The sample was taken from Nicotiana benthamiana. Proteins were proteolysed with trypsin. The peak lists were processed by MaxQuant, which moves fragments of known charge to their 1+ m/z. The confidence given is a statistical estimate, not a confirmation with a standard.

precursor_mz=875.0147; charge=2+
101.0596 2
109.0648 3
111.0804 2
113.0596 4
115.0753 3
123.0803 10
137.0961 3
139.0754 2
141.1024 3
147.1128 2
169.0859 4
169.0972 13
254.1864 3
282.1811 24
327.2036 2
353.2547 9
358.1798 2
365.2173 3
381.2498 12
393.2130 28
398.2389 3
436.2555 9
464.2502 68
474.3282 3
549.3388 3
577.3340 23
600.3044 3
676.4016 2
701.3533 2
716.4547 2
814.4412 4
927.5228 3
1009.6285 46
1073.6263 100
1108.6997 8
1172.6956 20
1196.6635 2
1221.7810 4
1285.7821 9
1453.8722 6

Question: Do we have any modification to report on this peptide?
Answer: Yes, this peptide carries cyclisation to pyroglutamate on the N-terminus and oxidation on M9.

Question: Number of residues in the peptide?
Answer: Residues: 16.

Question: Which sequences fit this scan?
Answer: [Gln->pyro-Glu]-QALPALVPM[Oxidation]LLETLLK
Match confidence: high, 99%
Lower-ranked matches: -

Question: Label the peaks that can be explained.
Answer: internal PA-CO at 141.1024, y1+ at 147.1128, internal PA at 169.0972, internal ALP at 282.1811, internal PM[Oxidation]L at 358.1798, a4+ at 365.2173, internal PALV at 381.2498, b4+ at 393.2130, a5+ at 436.2555, b5+ at 464.2502, y4+ at 474.3282, a6+ at 549.3388, b6+ at 577.3340, internal PM[Oxidation]LLE at 600.3044, b7+ at 676.4016, internal PM[Oxidation]LLET at 701.3533, y6+ at 716.4547, y9-CH4SO+ at 1009.6285, y9+ at 1073.6263, y10-CH4SO+ at 1108.6997, y10+ at 1172.6956, y11-CH4SO+ at 1221.7810, y11+ at 1285.7821, y13+ at 1453.8722

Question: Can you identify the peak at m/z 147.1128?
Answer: The signal at m/z 147.1128 corresponds to y1+, namely the last residue (K), charge 1+.

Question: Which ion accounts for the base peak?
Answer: The peak at m/z 1073.6263 is y9+: the last 9 residues (PMLLETLLK), charge 1+.